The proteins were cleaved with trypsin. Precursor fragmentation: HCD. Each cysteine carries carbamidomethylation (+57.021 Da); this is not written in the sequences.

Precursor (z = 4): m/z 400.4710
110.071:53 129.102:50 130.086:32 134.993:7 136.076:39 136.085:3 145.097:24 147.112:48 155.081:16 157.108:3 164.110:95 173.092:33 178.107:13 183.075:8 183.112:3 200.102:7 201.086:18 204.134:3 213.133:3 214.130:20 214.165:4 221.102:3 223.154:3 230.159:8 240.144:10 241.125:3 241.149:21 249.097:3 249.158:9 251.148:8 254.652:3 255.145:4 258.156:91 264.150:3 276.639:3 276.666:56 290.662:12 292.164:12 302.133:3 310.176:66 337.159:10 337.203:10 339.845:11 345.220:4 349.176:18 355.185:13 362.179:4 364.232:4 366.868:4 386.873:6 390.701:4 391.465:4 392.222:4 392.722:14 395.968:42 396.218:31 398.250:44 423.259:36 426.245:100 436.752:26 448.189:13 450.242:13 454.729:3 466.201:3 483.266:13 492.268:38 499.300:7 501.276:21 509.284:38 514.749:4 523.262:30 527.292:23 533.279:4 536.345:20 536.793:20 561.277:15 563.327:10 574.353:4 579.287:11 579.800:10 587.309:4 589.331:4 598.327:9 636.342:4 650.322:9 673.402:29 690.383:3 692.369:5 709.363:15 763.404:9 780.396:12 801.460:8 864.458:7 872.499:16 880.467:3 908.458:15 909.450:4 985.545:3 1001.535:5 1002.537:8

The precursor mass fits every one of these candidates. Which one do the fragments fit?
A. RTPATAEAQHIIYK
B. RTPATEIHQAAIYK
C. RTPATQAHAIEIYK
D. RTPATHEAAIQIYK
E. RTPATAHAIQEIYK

A, namely RTPATAEAQHIIYK. Matches (b and y ions) = 19 for A, 10 for B, 10 for C, 10 for D and 13 for E.

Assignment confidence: 99%
What each peak is: 110.071 (imm(H)), 129.102 (y1-H2O), 130.086 (y1-NH3), 136.076 (imm(Y)), 145.097 (int(AT-CO)), 147.112 (y1), 155.081 (int(AT-H2O)), 173.092 (int(AT)), 178.107 (b3^2), 183.075 (int(AE-H2O)), 200.102 (int(AQ)), 201.086 (int(AE)), 223.154 (int(HI-CO)), 230.159 (a2), 240.144 (b2-H2O), 251.148 (int(HI)), 255.145 (b5-H2O^2), 258.156 (b2), 264.150 (b5^2), 290.662 (b6-H2O^2), 292.164 (y2-H2O), 302.133 (int(TAE)), 310.176 (y2), 337.159 (int(AQH)), 337.203 (y5^2), 364.232 (int(HII)), 390.701 (b8-H2O^2), 392.722 (y6-NH3^2), 395.968 (precursor-H2O^4), 396.218 (precursor-NH3^4), 398.250 (a4), 423.259 (y3), 426.245 (b4), 436.752 (y7^2), 450.242 (int(AQHI)), 454.729 (b9-H2O^2), 466.201 (int(EAQH)), 492.268 (y8-H2O^2), 499.300 (a5), 501.276 (y8^2), 509.284 (b5-H2O), 523.262 (b10-H2O^2), 527.292 (b5), 536.345 (y4), 536.793 (y9^2), 579.800 (b11-H2O^2), 587.309 (y10^2), 598.327 (b6), 636.342 (b12-H2O^2), 673.402 (y5), 709.363 (b7-H2O), 780.396 (b8-H2O), 801.460 (y6), 872.499 (y7), 908.458 (b9-H2O), 1001.535 (y8)